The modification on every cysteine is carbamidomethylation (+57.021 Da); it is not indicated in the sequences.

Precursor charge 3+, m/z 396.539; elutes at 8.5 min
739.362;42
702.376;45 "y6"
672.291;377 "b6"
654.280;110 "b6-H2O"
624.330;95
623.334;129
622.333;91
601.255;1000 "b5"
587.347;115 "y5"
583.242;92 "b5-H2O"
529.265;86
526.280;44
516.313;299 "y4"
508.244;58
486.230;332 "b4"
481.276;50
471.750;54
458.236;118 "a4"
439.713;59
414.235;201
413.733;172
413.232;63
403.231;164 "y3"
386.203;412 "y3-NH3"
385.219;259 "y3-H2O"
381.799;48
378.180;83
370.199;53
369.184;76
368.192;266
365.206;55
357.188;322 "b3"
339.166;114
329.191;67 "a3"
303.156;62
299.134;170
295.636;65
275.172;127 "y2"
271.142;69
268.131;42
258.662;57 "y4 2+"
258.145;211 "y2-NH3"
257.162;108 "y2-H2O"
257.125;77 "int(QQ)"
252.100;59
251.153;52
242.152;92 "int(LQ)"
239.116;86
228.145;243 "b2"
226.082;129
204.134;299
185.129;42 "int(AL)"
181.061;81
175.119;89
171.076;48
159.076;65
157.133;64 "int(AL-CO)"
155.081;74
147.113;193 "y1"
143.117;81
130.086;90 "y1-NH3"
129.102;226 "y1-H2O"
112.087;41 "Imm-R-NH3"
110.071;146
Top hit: RAEEDALQQK (prob. 99%)
Backbone bonds with an ion: 8 of 9
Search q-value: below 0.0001
Source protein: Desmoplakin (DSP, E1BKT9)

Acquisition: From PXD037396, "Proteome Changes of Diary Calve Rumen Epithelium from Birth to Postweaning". The specimen is from Bos taurus. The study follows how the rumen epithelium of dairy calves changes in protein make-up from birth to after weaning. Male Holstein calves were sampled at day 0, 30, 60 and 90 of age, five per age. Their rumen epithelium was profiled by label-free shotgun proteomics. Conditions of this sample: strain: Holstein; material: rumen epithelium. The peptides result from digestion with trypsin. Spectra were acquired by HCD fragmentation; the instrument was Q Exactive HF.